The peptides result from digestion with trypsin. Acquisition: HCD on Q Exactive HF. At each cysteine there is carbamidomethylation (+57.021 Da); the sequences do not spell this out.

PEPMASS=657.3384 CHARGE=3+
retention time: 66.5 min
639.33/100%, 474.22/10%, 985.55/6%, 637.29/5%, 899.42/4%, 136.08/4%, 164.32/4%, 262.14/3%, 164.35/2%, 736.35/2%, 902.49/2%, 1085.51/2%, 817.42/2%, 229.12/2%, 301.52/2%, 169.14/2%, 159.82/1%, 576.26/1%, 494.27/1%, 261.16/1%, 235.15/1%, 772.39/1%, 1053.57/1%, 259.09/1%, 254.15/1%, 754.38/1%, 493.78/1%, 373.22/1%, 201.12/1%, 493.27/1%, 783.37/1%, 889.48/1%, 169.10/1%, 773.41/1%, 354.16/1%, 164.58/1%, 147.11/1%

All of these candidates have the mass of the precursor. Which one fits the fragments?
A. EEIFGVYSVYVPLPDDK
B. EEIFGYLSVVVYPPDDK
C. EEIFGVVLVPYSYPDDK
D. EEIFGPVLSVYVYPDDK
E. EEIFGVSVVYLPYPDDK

(D)

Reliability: 0.99
Fragment assignments: 147.11 [y1 +K], 262.14 [y2 +D], 474.22 [y4 +PD], 637.29 [y5 +Y], 736.35 [y6 +V], 899.42 [y7 +Y], 1085.51 [y9 +SV], 259.09 [b2 +EE], 576.26 [b5 +IFG], 772.39 [b7 +PV], 354.16 [b3-H2O], 754.38 [b7-H2O], 1053.57 [b10-H2O], 136.08 [imm(Y)]